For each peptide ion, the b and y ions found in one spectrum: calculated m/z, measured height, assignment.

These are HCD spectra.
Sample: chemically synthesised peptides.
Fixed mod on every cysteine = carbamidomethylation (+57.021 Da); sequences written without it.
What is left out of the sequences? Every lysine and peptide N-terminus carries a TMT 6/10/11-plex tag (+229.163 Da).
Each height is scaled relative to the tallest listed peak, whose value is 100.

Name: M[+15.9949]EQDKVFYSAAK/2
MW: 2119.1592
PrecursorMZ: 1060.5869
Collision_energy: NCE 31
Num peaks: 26
376.2757 51 y1
377.2056 5 b1
447.3128 25 y2
506.2482 7 b2
518.3500 18 y3
603.3337 4 b6(2+)
605.3820 28 y4
634.3068 4 b3
686.4236 100 y8(2+)
743.9371 5 y9(2+)
749.3337 27 b4
768.4453 20 y5
801.9155 7 b9(2+)
807.9664 18 y10(2+)
837.4341 7 b10(2+)
872.4877 12 y11(2+)
915.5137 37 y6
1014.5822 21 y7
1106.5917 9 b5
1205.6600 12 b6
1352.7284 8 b7
1371.8401 34 y8
1515.7917 8 b8
1602.8239 5 b9
1614.9255 9 y10
1744.8981 9 b11

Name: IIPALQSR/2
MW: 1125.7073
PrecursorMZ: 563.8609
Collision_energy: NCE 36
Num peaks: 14
175.1190 25 y1
262.1510 5 y2
336.1954 3 y6(2+)
343.2543 78 b1
390.2096 4 y3
456.3383 68 b2
503.2936 4 y4
553.3911 1 b3
574.3307 4 y5
624.4282 58 b4
671.3835 100 y6
737.5123 36 b5
784.4676 62 y7
865.5709 14 b6

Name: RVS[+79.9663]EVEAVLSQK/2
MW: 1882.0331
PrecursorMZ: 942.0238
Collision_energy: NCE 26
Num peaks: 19
376.2757 100 y1
386.2713 60 b1
485.3397 26 b2
504.3343 20 y2
591.3663 62 y3
704.4504 54 y4
781.3807 12 b4
803.5188 30 y5
874.5559 56 y6
880.4491 21 b5
1003.5985 34 y7
1009.4917 27 b6
1080.5288 17 b7
1102.6670 39 y8
1179.5972 11 b8
1231.7096 33 y9
1292.6813 11 b9
1398.7079 15 y10
1497.7764 6 y11

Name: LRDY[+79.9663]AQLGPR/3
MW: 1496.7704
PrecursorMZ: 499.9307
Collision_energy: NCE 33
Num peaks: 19
175.1190 29 y1
250.1813 20 b2(2+)
272.1717 14 y2
307.6948 46 b3(2+)
329.1932 62 y3
343.2543 7 b1
429.2096 19 b4(2+)
442.2773 45 y4
464.7282 11 b5(2+)
528.7575 100 b6(2+)
570.3358 17 y5
578.2690 6 y9(2+)
585.2995 41 b7(2+)
613.8102 82 b8(2+)
641.3729 11 y6
662.3366 20 b9(2+)
884.4026 15 y7
999.4296 8 y8
1056.5077 7 b6

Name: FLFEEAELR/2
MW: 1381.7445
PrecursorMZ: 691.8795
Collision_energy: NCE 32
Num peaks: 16
175.1190 43 y1
288.2030 100 y2
377.2386 35 b1
417.2456 2 y3
488.2827 29 y4
490.3227 26 b2
617.3253 19 y5
637.3911 18 b3
746.3679 10 y6
766.4337 30 b4
893.4363 25 y7
895.4763 41 b5
966.5134 29 b6
1006.5204 31 y8
1095.5560 76 b7
1208.6400 13 b8

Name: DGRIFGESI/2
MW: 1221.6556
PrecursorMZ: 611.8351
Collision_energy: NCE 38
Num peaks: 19
132.1019 27 y1
219.1339 70 y2
336.2055 10 b4(2+)
345.1971 52 b1
348.1765 3 y3
402.2186 4 b2
405.1980 2 y4
409.7397 14 b5(2+)
438.2505 15 b6(2+)
502.7718 100 b7(2+)
546.2878 52 b8(2+)
552.2664 6 y5
558.3197 7 b3
671.4038 2 b4
818.4722 2 b5
875.4937 2 b6
878.4730 80 y8
1004.5363 5 b7
1091.5682 2 b8

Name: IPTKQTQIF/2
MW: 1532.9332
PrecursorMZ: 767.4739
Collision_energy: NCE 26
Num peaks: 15
279.1703 1 y2
343.2543 78 b1
449.8099 3 b4(2+)
513.8392 6 b5(2+)
541.3547 1 b3
564.3631 8 b6(2+)
596.3504 16 y8(2+)
628.3923 59 b7(2+)
684.9344 92 b8(2+)
898.6126 2 b4
993.5930 2 y6
1094.6407 2 y7
1127.7189 2 b6
1191.6935 100 y8
1255.7775 1 b7

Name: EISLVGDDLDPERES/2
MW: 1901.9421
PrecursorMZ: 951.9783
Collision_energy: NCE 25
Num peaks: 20
359.2128 6 b1
391.1936 3 y3
472.2969 5 b2
559.3289 2 b3
617.2889 100 y5
672.4130 6 b4
732.3159 1 y6
771.4814 9 b5
834.9357 4 b13(2+)
845.4000 14 y7
899.4570 10 b14(2+)
943.5298 17 b7
960.4269 11 y8
1058.5568 12 b8
1132.4753 4 y10
1171.6407 2 b9
1231.5437 2 y11
1286.6677 44 b10
1431.6598 1 y13
1544.7439 1 y14

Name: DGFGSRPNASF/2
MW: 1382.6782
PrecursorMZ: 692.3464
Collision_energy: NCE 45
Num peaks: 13
166.0863 42 y1
253.1183 22 y2
345.1971 100 b1
402.2186 45 b2
425.2245 13 b6(2+)
530.7723 8 b8(2+)
535.2511 20 y5
549.2870 44 b3
606.3085 53 b4
691.3522 6 y6
693.3405 24 b5
835.4057 8 y8
1039.4956 35 y10

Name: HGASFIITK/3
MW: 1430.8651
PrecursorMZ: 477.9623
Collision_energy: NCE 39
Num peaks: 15
184.1182 2 b1(2+)
212.6289 5 b2(2+)
248.1475 9 b3(2+)
291.6635 18 b4(2+)
365.1977 4 b5(2+)
367.2291 11 b1
376.2757 40 y1
424.2506 8 b2
477.3234 100 y2
495.2877 19 b3
582.3197 46 b4
590.4075 51 y3
703.4915 5 y4
729.3881 42 b5
842.4722 10 b6